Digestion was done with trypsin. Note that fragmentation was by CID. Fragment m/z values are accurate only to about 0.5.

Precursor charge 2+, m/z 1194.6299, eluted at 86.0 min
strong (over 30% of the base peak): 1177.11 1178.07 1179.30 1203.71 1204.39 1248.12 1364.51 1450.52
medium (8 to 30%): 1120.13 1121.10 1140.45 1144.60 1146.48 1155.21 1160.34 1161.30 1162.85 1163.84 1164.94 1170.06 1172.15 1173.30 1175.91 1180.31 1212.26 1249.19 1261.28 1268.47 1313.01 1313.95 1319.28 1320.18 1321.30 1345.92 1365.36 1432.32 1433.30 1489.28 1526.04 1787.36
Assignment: AIGFIVGANILAAGPFSGGSMNPAR [40%]
Neutral mass: 2387.245 Da
Fragment assignments: y11 = 1120.13, y11 13C = 1121.10, b12 = 1140.45, y12 = 1177.11, y12 13C = 1178.07, y13 = 1248.12, y13 13C = 1249.19, b14 = 1268.47, y14 = 1319.28, y14 13C = 1320.18, y15 = 1432.32